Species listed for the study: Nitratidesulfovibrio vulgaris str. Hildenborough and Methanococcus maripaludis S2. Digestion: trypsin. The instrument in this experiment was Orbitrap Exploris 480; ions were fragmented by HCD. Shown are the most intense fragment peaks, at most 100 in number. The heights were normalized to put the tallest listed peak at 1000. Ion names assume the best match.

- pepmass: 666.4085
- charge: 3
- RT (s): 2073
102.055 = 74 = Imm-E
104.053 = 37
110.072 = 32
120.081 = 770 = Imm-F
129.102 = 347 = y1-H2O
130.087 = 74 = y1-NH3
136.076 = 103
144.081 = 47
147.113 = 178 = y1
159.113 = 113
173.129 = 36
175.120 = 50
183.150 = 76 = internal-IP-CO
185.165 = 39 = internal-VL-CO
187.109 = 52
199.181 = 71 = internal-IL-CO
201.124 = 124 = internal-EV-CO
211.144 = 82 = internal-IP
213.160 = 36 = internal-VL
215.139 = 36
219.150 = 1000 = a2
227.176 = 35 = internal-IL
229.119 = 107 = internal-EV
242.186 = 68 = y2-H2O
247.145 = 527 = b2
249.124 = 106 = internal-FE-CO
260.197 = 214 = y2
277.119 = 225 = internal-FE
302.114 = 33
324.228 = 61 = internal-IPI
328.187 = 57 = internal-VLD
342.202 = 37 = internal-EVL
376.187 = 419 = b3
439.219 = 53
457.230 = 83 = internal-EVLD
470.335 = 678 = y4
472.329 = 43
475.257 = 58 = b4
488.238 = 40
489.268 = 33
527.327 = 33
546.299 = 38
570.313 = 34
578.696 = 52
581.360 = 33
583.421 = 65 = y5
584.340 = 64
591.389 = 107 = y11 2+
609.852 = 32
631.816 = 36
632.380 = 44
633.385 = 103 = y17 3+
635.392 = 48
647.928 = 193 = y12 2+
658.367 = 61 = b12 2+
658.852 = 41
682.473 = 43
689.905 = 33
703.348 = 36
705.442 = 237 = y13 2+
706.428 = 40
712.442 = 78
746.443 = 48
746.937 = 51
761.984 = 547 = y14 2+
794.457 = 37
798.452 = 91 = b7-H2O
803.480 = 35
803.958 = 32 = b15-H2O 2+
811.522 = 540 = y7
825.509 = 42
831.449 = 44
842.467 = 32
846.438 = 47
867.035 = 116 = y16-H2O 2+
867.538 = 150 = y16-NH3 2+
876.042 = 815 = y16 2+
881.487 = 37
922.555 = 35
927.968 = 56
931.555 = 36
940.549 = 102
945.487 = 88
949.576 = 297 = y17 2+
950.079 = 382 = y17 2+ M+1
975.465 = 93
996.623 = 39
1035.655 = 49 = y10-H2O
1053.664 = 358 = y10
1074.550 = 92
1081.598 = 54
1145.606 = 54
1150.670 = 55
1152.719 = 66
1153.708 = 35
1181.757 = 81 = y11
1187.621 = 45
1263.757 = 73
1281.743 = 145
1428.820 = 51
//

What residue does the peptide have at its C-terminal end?
Lysine (K).

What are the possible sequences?
- VFEVLDLKGGKEVIPILK | very high